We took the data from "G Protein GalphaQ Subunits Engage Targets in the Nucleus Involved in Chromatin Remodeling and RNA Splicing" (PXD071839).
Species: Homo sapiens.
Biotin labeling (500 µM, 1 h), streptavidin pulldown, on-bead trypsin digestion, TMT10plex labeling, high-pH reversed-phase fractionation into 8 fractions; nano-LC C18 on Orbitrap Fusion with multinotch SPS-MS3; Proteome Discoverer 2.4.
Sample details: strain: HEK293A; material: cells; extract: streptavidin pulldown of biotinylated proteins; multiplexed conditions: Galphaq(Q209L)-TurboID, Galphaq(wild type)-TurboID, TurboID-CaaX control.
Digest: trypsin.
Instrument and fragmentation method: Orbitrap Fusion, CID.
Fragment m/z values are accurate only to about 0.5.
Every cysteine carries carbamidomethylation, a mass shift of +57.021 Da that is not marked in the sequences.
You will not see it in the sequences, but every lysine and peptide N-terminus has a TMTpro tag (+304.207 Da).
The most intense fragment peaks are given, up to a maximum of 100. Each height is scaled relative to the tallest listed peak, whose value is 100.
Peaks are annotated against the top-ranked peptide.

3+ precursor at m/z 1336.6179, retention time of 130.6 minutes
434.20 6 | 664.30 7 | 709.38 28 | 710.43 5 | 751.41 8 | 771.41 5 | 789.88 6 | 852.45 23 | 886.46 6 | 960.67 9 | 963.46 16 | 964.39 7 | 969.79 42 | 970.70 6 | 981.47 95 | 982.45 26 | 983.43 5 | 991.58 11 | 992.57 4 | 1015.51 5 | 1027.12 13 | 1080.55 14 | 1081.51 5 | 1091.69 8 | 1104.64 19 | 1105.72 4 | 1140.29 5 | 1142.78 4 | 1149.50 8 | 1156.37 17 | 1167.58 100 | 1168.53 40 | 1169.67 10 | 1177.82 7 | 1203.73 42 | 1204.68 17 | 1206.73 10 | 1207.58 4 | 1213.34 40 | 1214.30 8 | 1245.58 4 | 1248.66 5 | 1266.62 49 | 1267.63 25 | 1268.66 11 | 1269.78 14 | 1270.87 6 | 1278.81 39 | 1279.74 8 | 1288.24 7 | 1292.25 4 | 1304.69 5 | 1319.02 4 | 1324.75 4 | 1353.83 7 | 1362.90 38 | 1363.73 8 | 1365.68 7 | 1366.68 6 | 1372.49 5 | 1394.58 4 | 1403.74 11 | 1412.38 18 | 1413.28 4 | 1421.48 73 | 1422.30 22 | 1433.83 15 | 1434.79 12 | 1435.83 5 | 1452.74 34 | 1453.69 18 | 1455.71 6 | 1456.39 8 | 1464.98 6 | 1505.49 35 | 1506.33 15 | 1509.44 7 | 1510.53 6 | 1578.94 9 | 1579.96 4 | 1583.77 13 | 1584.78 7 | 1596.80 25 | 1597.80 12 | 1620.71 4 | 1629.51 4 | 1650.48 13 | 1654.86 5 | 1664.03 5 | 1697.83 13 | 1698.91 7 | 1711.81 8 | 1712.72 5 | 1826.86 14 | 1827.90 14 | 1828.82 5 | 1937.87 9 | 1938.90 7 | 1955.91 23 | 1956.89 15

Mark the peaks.
y4 at 434.20; y6 +DD at 664.30; y7 +S at 751.41; y8 +T at 852.45; y9 +E at 981.47; y10 +V at 1080.55; y11 +S at 1167.58; y12 +V at 1266.62; y13 +V at 1365.68; y14 +S at 1452.74; y15 +M at 1583.77; y16 +A at 1654.86; y17 +G at 1711.81; y19(2+) +PE at 969.79; y20(2+) +D at 1027.12; y21(2+) +E at 1091.69; y22(2+) +E at 1156.37; y23(2+) +T at 1206.73; y24(2+) +Y at 1288.24; y28(2+) at 1509.44; y31(2+) +PGQ at 1650.48; b3 +M[Oxidation]QE at 709.38; b6 +PGQ at 991.58; b7 +I at 1104.64; b8 +V at 1203.73; b10 +ET at 1433.83; b11 +Y at 1596.80; b12 +T at 1697.83; b13 +E at 1826.86; b14 +E at 1955.91; b18(2+) at 1177.82; b19(2+) +A at 1213.34; b20(2+) +M at 1278.81; b23(2+) +SVV at 1421.48; b24(2+) +S at 1464.98; b26(2+) +VE at 1578.94; b27(2+) +T at 1629.51; y9-H2O at 963.46; y12-H2O at 1248.66; y19-H2O(2+) at 960.67; b20-H2O(2+) at 1269.78; b22-H2O(2+) at 1362.90; b23-H2O(2+) at 1412.38; b24-H2O(2+) at 1455.71; b25-H2O(2+) at 1505.49; y11-H2O or b17(2+) at 1149.50; y19 or b14-H2O at 1937.87; b3+i at 710.43; y9-H2O+i at 964.39; y9+i at 982.45; b6+i at 992.57; y10+i at 1081.51; b7+i at 1105.72; y11+i at 1168.53; b8+i at 1204.68; y12+i at 1267.63; y13+i at 1366.68; b10+i at 1434.79; y14+i at 1453.69; y15+i at 1584.78; b11+i at 1597.80; b12+i at 1698.91; y17+i at 1712.72; b13+i at 1827.90; b14+i at 1956.89

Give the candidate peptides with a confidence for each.
1. M[Oxidation]QEPGQIVETYTEEDPEGAMSVVSVETSDDGTTR: 99%

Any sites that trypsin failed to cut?
No, none.

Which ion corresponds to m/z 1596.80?
Assignment for m/z 1596.80: b11, i.e. the first 11 residues (MQEPGQIVETY), charge 1+.

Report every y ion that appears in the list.
y4, y6, y7, y8, y9, y10, y11, y12, y13, y14, y15, y16, y17, y19, y20, y21, y22, y23, y24, y28 and y31.

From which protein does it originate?
Catenin delta-1 (CTNND1, O60716), residues 102 to 135.